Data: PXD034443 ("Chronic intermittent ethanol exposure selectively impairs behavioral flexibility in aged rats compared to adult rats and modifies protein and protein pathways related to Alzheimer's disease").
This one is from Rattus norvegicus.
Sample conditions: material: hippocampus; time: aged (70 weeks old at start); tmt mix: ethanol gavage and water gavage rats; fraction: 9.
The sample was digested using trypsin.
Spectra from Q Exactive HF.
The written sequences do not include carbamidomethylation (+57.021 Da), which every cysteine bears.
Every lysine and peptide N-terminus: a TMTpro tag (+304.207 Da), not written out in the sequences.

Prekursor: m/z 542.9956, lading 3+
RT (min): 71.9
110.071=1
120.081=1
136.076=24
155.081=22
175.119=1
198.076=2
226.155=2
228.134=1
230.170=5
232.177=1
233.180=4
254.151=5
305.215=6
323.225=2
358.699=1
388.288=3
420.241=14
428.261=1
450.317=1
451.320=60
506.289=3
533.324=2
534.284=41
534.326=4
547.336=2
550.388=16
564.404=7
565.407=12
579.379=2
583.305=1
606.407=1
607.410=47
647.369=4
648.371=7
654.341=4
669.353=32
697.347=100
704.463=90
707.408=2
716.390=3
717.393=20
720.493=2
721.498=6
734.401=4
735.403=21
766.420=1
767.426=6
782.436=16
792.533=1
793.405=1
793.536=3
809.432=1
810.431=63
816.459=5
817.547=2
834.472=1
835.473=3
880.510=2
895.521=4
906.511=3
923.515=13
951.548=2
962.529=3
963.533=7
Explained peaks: 451.320 [y1 +K] | 550.388 [y2 +V] | 607.410 [y3 +G] | 704.463 [y4 +P] | 817.547 [y5 +L] | 420.241 [b1 +D] | 534.284 [b2 +N] | 697.347 [b3 +Y] | 810.431 [b4 +L] | 923.515 [b5 +L] | 793.405 [b4-NH3] | 506.289 [a2] | 669.353 [a3] | 782.436 [a4] | 895.521 [a5] | 155.081 [internal PG] | 254.151 [internal PGV] | 136.076 [imm(Y)] | 305.215 [intact tag]
Sequence: DNYLLPGVK
Probability: 0.99
Next best: nothing close
Precursor mass error: +0.7 ppm
Explained intensity: 77%
Cleavages seen: 8 of 8
Source protein: Metabotropic glutamate receptor 3 (Grm3, P31422)
Location: 82-90
Order not fixed by the main ion series: none